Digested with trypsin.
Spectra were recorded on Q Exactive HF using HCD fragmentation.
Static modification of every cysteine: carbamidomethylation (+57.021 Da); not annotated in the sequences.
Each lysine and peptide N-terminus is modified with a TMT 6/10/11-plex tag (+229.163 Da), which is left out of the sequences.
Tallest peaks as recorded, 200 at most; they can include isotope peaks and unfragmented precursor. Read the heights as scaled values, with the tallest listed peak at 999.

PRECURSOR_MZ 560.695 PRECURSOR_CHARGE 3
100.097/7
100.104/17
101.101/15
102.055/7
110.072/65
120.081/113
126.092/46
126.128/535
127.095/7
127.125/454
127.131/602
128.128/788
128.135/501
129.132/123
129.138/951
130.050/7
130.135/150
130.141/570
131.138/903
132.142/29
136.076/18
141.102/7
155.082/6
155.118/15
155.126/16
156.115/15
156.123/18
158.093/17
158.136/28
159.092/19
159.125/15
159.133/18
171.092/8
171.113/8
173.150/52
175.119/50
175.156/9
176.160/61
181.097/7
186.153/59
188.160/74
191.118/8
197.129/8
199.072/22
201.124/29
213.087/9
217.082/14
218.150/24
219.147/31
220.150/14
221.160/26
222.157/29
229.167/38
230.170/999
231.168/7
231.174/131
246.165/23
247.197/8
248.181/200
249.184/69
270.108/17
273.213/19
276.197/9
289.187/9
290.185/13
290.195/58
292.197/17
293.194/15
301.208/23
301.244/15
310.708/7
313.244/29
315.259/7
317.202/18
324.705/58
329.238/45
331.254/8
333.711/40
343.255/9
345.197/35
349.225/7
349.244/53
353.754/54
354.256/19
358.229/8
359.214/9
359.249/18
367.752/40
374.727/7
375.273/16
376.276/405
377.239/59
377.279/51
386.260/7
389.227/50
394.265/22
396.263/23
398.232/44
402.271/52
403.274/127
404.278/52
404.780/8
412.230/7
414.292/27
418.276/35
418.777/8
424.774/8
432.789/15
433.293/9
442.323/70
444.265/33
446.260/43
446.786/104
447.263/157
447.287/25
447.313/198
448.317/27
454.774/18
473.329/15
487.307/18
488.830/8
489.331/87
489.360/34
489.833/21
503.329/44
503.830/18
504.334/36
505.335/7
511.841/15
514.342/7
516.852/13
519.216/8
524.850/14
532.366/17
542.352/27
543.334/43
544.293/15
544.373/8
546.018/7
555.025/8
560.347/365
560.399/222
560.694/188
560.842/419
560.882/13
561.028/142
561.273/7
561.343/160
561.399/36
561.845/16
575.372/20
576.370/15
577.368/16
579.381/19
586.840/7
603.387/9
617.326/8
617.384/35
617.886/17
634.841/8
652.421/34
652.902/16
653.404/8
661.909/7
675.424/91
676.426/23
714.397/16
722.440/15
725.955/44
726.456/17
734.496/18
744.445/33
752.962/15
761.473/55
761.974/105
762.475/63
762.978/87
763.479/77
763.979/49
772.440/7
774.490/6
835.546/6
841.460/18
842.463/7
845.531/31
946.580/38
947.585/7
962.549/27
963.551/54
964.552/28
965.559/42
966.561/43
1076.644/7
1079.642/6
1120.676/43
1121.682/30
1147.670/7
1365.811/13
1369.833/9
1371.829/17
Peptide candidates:
1. FKTGLDIAK (prob. 99%)
Elemental formula: C70[13C]12H137N14[15N]3O19
Share of listed intensity explained: 62%
Cleavages seen: 8 of 8
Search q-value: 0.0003
Residues whose order the peaks leave open: none
Fragment assignments:
* 120.081 = imm. F
* 126.128 = reporter ion
* 127.125 = reporter ion
* 127.131 = reporter ion
* 128.128 = reporter ion
* 128.135 = reporter ion
* 129.132 = reporter ion
* 129.138 = reporter ion
* 130.135 = reporter ion
* 130.141 = reporter ion
* 131.138 = reporter ion
* 132.142 = reporter ion 13C
* 230.170 = cleaved tag
* 231.174 = cleaved tag 13C
* 349.244 = a1
* 359.249 = y1-NH3
* 367.752 = b2^2
* 376.276 = y1
* 377.239 = b1
* 377.279 = y1 13C
* 418.276 = b3^2
* 418.777 = b3^2 13C
* 446.786 = b4^2
* 447.287 = b4^2 13C
* 447.313 = y2
* 448.317 = y2 13C
* 503.329 = b5^2
* 503.830 = b5^2 13C
* 560.694 = precursor^3
* 561.028 = precursor^3 13C
* 617.384 = b7^2
* 617.886 = b7^2 13C
* 652.421 = y8^2
* 652.902 = b8^2
* 653.404 = b8^2 13C
* 675.424 = y4
* 676.426 = y4 13C
* 734.496 = b2
* 835.546 = b3
* 845.531 = y6
* 946.580 = y7
* 947.585 = y7 13C
* 1120.676 = b6
* 1121.682 = b6 13C